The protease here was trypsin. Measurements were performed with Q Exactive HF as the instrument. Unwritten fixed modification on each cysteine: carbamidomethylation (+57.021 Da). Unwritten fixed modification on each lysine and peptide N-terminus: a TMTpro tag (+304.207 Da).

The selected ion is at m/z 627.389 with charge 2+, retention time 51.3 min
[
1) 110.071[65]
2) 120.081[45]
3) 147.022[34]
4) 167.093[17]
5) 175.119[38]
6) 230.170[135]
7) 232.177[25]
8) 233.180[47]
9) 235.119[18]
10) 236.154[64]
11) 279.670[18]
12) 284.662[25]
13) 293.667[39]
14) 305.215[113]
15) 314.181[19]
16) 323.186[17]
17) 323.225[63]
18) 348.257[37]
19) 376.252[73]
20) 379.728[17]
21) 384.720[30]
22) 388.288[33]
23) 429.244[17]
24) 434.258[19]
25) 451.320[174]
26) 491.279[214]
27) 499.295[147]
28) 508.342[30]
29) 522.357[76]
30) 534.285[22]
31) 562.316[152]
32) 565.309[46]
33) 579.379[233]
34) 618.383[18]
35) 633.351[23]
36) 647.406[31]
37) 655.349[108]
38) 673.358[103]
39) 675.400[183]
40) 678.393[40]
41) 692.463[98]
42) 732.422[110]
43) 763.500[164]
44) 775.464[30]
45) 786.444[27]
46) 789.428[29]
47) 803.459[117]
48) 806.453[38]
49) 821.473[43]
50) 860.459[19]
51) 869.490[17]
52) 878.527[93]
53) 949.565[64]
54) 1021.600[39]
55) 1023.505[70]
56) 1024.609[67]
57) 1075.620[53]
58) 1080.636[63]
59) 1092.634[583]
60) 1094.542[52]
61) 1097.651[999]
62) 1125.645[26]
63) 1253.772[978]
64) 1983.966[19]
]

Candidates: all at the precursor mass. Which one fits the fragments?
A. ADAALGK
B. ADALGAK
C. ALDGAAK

B; ADALGAK. Series b and y, matched ions: 10 for A, 12 for B and 6 for C.

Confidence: very strong, 99%
Fragment annotation: cleaved tag at 305.215, a1 at 348.257, b1 at 376.252, y1 at 451.320, b2 at 491.279, y2 at 522.357, b3 at 562.316, y3 at 579.379, prec-H2O^2 at 618.383, a4 at 647.406, b4 at 675.400, y4 at 692.463, b5 at 732.422, y5 at 763.500, a6 at 775.464, b6 at 803.459, y6 at 878.527, prec at 1253.772